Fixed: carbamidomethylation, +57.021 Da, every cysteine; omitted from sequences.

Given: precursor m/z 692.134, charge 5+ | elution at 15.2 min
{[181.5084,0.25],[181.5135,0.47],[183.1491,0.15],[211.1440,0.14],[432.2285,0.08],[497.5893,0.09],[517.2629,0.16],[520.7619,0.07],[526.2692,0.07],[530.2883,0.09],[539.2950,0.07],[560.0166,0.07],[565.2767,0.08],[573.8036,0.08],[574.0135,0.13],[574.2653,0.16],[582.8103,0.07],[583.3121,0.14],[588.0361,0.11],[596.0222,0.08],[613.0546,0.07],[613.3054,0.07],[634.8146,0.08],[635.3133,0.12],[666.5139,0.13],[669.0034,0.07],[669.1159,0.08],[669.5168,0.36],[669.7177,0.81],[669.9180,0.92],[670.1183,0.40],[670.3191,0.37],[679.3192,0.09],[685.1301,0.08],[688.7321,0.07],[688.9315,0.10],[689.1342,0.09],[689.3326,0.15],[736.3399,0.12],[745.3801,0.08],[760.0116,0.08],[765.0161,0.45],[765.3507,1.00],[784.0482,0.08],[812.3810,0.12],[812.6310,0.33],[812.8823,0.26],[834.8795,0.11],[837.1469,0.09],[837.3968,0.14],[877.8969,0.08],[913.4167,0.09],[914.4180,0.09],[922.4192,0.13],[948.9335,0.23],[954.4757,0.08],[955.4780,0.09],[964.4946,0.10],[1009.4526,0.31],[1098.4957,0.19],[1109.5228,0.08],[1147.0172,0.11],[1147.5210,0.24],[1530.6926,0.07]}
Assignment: LPAAGRPGGGAATSPGGGGAAASHPMGHVSWGNATSMR - fairly high, 90%
Modified residues: none
Monoisotopic mass: 3455.6324 Da
Intensity explained: 60%
Bond coverage: 15 of 37
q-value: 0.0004
Taxon: Chlamydomonas reinhardtii
Measured neutral mass: 3455.634 Da
Stretches of unproven order: A3-T13, S23-H24, P25-V29, A34-R38
Marked peaks: [(183.1491, "a(2)"), (211.1440, "b(2)"), (530.2883, "b(13)-H2O^2+"), (539.2950, "b(13)^2+"), (565.2767, "y(5)"), (573.8036, "b(14)-H2O^2+"), (582.8103, "b(14)^2+"), (669.5168, "y(37)^5+"), (669.7177, "y(37)^5+ 13C"), (669.9180, "y(37)^5+ 13C2"), (670.1183, "y(37)^5+ 13C3"), (679.3192, "y(6)"), (688.7321, "precursor-NH3^5+"), (688.9315, "precursor-NH3^5+ 13C"), (689.1342, "precursor-NH3^5+ 13C2"), (689.3326, "precursor-NH3^5+ 13C3"), (736.3399, "y(7)"), (745.3801, "b(19)^2+"), (765.0161, "y(24)^3+"), (765.3507, "y(24)^3+ 13C"), (877.8969, "y(16)^2+"), (913.4167, "y(17)^2+"), (922.4192, "y(8)"), (948.9335, "y(18)^2+"), (1009.4526, "y(9)"), (1098.4957, "y(23)^2+"), (1147.0172, "y(24)^2+"), (1147.5210, "y(24)^2+ 13C"), (1530.6926, "y(14)")]

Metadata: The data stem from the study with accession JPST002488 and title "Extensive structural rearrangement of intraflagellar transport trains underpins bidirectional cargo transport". Organism(s): Chlamydomonas reinhardtii. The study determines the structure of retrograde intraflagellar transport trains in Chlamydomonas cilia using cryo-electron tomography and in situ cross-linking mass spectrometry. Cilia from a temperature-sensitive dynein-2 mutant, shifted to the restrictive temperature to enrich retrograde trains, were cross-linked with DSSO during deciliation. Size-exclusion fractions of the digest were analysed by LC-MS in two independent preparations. Deciliated cilia cross-linked in situ with 1 mM DSSO, acetone precipitated, reduced, alkylated, digested with trypsin/LysC, C18 desalted, fractionated by Superdex 30 size exclusion chromatography; Orbitrap Eclipse LC-MS with FAIMS at several compensation voltages. Recorded for this sample: strain: CC-4422 (dhc1b-3, mt+); genotype: dhc1b-3 temperature-sensitive dynein-2 heavy chain mutant; material: cilia; treatment: 34 °C for 10 hours, in situ DSSO cross-linking; medium: Tris-acetate-phosphate (TAP); extract: DSSO cross-linked peptides, size exclusion chromatography fraction; fraction: SEC A4. The digest was prepared with trypsin. Spectra were acquired on Orbitrap Eclipse.